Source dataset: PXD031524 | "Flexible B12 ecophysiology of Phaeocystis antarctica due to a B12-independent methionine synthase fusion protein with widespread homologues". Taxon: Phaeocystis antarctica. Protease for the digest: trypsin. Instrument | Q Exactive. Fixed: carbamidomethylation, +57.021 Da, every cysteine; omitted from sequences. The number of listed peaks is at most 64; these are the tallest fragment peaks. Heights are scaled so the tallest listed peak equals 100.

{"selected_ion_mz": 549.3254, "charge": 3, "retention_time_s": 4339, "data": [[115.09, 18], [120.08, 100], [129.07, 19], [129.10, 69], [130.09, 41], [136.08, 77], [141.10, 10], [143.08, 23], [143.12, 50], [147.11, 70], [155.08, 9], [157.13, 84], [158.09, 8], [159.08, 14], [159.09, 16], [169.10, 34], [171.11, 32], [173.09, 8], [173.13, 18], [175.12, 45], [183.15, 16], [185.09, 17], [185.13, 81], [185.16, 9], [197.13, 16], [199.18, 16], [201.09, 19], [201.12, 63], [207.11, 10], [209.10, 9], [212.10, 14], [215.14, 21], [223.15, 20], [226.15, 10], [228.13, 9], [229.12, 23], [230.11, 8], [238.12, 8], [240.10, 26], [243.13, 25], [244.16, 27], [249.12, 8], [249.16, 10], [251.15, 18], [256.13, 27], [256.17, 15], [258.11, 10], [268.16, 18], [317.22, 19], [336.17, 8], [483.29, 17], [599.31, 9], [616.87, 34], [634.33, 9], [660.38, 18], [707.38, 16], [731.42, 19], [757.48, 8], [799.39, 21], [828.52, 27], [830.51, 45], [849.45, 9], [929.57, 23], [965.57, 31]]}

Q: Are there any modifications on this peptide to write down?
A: Nope.

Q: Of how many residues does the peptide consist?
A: Its length is 17 residues.

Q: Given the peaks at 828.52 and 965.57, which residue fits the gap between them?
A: The interval measures 137.05 and matches histidine (H), residue mass 137.06.

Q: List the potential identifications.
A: LAAASPAVHALVLDAVK
Confidence in the match: 99%

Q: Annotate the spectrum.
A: a2 (157.13), b2 (185.13), y1 (147.11), y1-H2O (129.10), y1-NH3 (130.09), y12++ (616.87), y9 (965.57), int ASP (256.13), y8 (828.52), y15++ (731.42), y3 (317.22), int PAV (268.16), y13++ (660.38), y9++ (483.29), b3 (256.17), int AAS-H2O (212.10), int AAS (230.11), y7 (757.48), int ASP-H2O (238.12)

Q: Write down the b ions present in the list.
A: b2 and b3.

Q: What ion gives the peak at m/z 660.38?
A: What appears at m/z 660.38 is y13++, namely the last 13 residues (SPAVHALVLDAVK), charge 2+.